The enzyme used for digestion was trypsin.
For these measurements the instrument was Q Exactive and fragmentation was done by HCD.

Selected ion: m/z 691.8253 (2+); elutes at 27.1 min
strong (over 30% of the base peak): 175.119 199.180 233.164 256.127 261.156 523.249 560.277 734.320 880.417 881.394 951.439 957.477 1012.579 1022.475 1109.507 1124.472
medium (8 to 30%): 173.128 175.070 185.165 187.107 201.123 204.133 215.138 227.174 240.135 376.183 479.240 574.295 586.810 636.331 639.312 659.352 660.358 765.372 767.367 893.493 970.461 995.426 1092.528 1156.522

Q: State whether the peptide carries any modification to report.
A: Negative.

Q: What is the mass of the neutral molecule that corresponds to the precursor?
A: The expression (m/z − 1.00728) × 2 evaluates to 1381.636 Da.

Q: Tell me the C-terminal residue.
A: That is lysine (K).

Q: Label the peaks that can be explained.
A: [(175.070, "b2"), (187.107, "y2-17"), (204.133, "y2"), (256.127, "b3-18"), (261.156, "y3"), (376.183, "y4"), (523.249, "y5"), (636.331, "y6"), (765.372, "y7"), (951.439, "y9"), (1022.475, "y10"), (1109.507, "y11")]

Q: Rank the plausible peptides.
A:
1. SSVSAADELFDGGK | 0.99

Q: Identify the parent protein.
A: Uncharacterized protein LOC104235457 isoform X1 (LOC104235457, A0A1U7XM08, Nicotiana sylvestris), residues 108 to 121; it is shared, with other genes numbering 1.

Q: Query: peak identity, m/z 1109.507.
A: At m/z 1109.507 the ion is y11, which denotes the last 11 residues (SAADELFDGGK), charge 1+.

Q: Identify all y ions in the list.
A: y2, y3, y4, y5, y6, y7, y9, y10 and y11.

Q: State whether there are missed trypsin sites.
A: Zero.